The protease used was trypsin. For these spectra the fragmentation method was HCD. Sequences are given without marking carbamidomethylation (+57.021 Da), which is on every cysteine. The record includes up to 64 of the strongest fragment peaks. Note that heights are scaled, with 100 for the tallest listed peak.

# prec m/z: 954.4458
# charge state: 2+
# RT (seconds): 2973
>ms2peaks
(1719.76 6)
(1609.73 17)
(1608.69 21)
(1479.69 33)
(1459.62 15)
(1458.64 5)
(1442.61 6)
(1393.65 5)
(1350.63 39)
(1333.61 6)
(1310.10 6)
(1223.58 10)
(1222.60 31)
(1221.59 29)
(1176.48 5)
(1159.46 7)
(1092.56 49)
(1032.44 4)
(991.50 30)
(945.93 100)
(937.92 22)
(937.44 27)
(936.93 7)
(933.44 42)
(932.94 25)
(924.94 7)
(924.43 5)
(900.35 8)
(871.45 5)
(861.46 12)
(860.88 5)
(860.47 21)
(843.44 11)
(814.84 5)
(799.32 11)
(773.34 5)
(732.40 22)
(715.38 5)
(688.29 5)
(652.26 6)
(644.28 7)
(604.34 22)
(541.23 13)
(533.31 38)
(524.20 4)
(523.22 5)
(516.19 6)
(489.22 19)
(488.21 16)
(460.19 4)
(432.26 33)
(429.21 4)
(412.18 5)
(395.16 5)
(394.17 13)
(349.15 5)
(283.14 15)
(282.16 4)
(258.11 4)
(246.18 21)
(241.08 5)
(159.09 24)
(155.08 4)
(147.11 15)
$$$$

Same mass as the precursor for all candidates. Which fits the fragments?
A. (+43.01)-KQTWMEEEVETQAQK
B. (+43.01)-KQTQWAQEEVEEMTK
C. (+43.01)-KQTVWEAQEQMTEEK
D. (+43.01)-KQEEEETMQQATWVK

Chosen: D ((+43.01)-KQEEEETMQQATWVK).

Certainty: 0.99
Fragment assignments: 147.11: y1, 159.09: imm. W, 246.18: y2, 258.11: internal-QE, 282.16: b2-H2O, 283.14: b2-NH3, 412.18: b3-NH3, 429.21: b3, 432.26: y3, 489.22: internal-TMQQ, 516.19: b8-NH3²⁺, 533.31: y4, 541.23: b4-NH3, 604.34: y5, 688.29: b11²⁺, 715.38: y6-NH3, 732.40: y6, 799.32: b6-NH3, 843.44: y7-NH3, 860.47: y7, 900.35: b7-NH3, 945.93: prec-NH3²⁺, 991.50: y8, 1092.56: y9, 1159.46: b9-NH3, 1176.48: b9, 1221.59: y10, 1222.60: y10 13C, 1333.61: y11-NH3, 1350.63: y11, 1459.62: b12-NH3, 1479.69: y12, 1719.76: y14-NH3